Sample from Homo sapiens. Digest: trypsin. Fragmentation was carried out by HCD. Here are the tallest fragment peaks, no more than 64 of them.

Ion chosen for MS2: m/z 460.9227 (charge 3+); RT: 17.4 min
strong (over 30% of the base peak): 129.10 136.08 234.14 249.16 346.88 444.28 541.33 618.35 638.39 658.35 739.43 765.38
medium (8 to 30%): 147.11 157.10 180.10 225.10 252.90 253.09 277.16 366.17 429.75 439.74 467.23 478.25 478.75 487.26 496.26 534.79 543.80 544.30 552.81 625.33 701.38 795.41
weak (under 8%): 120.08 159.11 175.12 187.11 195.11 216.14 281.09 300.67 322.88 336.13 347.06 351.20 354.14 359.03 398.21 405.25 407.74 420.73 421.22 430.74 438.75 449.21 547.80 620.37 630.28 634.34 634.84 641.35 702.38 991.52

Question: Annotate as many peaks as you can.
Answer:
* 147.11 = y(1) +K
* 234.14 = y(2) +S
* 444.28 = y(4) +PL
* 541.33 = y(5) +P
* 638.39 = y(6) +P
* 739.43 = y(7) +T
* 438.75 = y(8)++ +H
* 991.52 = y(9) +N[Deamidated]
* 496.26 = y(9)++
* 552.81 = y(10)++ +I
* 634.34 = y(11)++ +Y
* 277.16 = b(2) +LY
* 129.10 = y(1)-H2O
* 216.14 = y(2)-H2O
* 620.37 = y(6)-H2O
* 429.75 = y(8)-H2O++
* 543.80 = y(10)-H2O++
* 544.30 = y(10)-NH3++
* 625.33 = y(11)-H2O++
* 487.26 = b(4)-H2O
* 249.16 = a(2)
* 195.11 = int(PP)
* 225.10 = int(N[Deamidated]H-CO)
* 253.09 = int(N[Deamidated]H)
* 336.13 = int(N[Deamidated]HT-H2O)
* 354.14 = int(N[Deamidated]HT)
* 366.17 = int(IN[Deamidated]H)
* 405.25 = int(PPPL)
* 467.23 = int(IN[Deamidated]HT)
* 136.08 = immonium Y
* 634.84 = y(11)++ 13C

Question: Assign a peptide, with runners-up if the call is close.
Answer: LYIN[Deamidated]HTPPPLSK [99%]

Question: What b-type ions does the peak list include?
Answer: b2.

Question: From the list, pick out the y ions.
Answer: y1, y2, y4, y5, y6, y7, y8, y9, y10 and y11.

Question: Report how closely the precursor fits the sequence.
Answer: The theoretical value, m/z 460.9222, yields a relative error of +1.0 ppm.